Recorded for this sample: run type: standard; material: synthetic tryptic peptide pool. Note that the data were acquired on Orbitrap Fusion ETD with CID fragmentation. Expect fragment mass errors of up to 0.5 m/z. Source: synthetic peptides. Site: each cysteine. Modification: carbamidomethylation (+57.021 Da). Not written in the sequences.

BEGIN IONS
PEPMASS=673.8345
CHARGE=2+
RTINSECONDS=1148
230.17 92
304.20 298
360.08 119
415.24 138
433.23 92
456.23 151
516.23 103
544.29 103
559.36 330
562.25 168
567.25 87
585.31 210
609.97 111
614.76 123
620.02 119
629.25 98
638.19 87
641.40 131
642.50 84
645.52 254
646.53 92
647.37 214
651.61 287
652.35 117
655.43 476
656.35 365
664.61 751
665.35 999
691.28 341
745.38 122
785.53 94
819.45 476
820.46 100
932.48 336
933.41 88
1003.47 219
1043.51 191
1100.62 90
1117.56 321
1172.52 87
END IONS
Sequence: TQNALKEEEER (secure)
PTMs: none | Theoretical neutral mass: 1345.6474 Da | Explained intensity: 50% | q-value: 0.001 | Order taken from the database: T1-Q2
Peaks accounted for: 230.17 is b2; 304.20 is y2; 415.24 is b4; 433.23 is y3; 544.29 is y4-H2O; 559.36 is y9++; 562.25 is y4; 664.61 is p-H2O++; 691.28 is y5; 785.53 is b7; 819.45 is y6; 820.46 is y6 isotope; 932.48 is y7; 933.41 is y7 isotope; 1003.47 is y8; 1043.51 is b9; 1100.62 is y9-NH3; 1117.56 is y9; 1172.52 is b10